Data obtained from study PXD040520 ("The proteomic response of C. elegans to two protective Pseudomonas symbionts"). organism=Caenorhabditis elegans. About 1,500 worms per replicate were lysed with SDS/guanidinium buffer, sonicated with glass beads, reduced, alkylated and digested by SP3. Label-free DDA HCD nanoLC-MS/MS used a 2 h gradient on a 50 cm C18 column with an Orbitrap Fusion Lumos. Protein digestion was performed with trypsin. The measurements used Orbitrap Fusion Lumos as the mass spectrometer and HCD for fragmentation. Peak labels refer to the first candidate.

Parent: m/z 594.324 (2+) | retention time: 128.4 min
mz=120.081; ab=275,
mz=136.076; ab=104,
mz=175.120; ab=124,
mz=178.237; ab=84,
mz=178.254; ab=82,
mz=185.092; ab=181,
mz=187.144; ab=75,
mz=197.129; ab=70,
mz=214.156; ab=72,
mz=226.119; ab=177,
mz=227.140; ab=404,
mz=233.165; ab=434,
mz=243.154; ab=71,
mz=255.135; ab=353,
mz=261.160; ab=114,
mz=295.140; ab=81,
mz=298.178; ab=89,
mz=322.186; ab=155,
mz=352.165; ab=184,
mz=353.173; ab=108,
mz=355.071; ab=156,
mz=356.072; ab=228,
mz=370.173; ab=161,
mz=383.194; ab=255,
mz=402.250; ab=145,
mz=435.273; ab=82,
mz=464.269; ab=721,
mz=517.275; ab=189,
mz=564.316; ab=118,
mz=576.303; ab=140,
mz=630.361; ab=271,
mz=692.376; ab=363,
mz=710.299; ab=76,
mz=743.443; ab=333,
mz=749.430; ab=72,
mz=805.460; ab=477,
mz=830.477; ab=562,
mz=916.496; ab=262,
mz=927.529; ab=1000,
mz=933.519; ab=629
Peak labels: 175.120 y1 +R; 322.186 y2 +F; 435.273 y3 +I; 564.316 y4 +E; 692.376 y5 +Q; 805.460 y6 +L; 933.519 y7 +Q; 255.135 b2 +(+26.02)-VE; 383.194 b3 +Q; 916.496 y7-NH3; 227.140 a2; 120.081 imm(F)
Possible peptides:
#1 (+26.02)-VEQLQEIFR (0.75)
Neutral mass: 1186.633 Da